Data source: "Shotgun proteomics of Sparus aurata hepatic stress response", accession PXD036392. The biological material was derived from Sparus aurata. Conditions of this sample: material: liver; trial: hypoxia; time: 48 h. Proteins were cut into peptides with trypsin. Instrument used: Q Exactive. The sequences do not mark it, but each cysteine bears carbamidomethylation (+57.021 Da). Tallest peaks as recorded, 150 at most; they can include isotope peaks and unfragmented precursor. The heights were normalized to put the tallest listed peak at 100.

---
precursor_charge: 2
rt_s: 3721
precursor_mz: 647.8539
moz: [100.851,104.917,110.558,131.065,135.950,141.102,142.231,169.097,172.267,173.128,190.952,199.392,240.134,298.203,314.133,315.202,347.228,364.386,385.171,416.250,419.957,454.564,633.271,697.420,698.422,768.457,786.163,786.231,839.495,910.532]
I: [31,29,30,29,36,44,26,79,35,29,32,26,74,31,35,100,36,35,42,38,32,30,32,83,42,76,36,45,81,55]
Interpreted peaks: 240.13 (internal PAA); 314.13 (b(3)); 315.20 (y(3)); 385.17 (b(4)); 416.25 (y(4)); 697.42 (y(7)); 698.42 (y(7) isotope); 768.46 (y(8)); 839.50 (y(9)); 910.53 (y(10))
Candidate: (ac)-SSPAAAAPLATPAK - very strong, 99%
Mods: acetylation on the N-terminus
Error: +0.3 ppm
Explained intensity: 47%
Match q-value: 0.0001
Organism: Sparus aurata
Neutral mass: 1293.693 Da
Residues whose order the peaks leave open: S1-P3, P8-A10, P12-K14